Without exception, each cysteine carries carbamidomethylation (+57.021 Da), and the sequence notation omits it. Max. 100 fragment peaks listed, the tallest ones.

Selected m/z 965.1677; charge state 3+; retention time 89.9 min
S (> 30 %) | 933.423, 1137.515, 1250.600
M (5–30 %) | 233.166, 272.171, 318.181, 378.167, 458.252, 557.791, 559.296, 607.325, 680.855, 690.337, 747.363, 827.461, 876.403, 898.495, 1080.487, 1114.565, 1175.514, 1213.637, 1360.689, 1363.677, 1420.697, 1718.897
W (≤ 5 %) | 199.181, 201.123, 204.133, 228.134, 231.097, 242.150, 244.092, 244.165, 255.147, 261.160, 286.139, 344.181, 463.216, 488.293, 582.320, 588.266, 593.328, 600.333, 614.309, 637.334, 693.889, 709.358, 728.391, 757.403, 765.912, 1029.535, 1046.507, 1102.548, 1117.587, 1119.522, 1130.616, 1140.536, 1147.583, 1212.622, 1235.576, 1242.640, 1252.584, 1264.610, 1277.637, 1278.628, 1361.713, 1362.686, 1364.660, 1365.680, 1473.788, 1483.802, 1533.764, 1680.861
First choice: TELKQQGITDVFIGLIGFGEGMTWPR, 99%
Mods: none; Molecular formula: C132H205N33O38S; Monoisotopic mass: 2892.4844 Da; Explained intensity: 77%; Backbone bonds with an ion: 20 of 25; Source protein: Apolipophorins (100120378, A0A7M7G5E8); Taxon: Nasonia vitripennis
Peaks accounted for:
- 272.17: y2
- 458.25: y3
- 559.30: y4
- 690.34: y5
- 747.36: y6
- 876.40: y7
- 933.42: y8
- 1080.49: y9
- 1137.52: y10
- 1250.60: y11
- 1363.68: y12
- 1420.70: y13
- 1533.76: y14
- 1680.86: y15
- 1147.58: y21(2+)
- 231.10: b2
- 344.18: b3
- 600.33: b5
- 728.39: b6
- 898.50: b8
- 1114.57: b10
- 557.79: b10(2+)
- 1213.64: b11
- 607.33: b11(2+)
- 1360.69: b12
- 680.86: b12(2+)
- 1473.79: b13
- 765.91: b14(2+)
- 255.15: y2-NH3
- 582.32: b5-H2O
- 757.40: b14-NH3(2+)
- 233.17: int FI-CO
- 244.09: int GEG
- 261.16: int FI
- 318.18: int FIG
- 463.22: int TDVF

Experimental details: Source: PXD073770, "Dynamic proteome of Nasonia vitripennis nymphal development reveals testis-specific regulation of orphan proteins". Origin (species): Nasonia vitripennis. Protease: trypsin. Note that the instrument was Q Exactive HF.